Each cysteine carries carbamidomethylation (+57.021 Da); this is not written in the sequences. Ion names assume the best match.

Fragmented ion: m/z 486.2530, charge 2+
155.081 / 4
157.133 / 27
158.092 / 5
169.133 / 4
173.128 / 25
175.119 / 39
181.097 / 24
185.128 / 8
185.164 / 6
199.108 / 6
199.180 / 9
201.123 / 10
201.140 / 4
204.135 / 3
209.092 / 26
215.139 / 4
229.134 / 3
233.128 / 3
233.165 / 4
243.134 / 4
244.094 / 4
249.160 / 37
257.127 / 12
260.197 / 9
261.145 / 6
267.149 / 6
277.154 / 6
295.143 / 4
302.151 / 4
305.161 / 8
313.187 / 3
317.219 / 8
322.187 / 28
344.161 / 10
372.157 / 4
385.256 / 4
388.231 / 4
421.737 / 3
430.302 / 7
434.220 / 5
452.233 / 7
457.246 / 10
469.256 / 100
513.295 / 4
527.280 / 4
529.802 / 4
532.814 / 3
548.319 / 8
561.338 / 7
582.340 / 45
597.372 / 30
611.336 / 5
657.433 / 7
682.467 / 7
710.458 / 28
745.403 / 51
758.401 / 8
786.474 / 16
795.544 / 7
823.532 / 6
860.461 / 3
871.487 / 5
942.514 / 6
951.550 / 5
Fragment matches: y1 +R 175.119, y2 +F 322.187, y3 +F 469.256, y4 +I 582.340, y5 +Y 745.403, y1-NH3 158.092, y2-NH3 305.161, y3-NH3 452.233, b2-H2O 209.092, b3-H2O 372.157, a2 199.108, int(YI-CO) 249.160, int(FF-CO) 267.149, int(YI) 277.154, int(FF) 295.143
Suggested sequence: EPYIFFR, 99%
Elemental formula: C49H66N10O11
Calculated monoisotopic mass: 970.4913 Da
Bonds covered: 5 of 6
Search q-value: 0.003
Source protein: Ribonucleoside-diphosphate reductase subunit alpha (nrdA, O66503)
Neutral mass: 970.491 Da

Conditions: This sample is of Aquifex aeolicus origin. Protein cleavage by trypsin. Peptides were fragmented with HCD and the spectra were recorded on Q Exactive.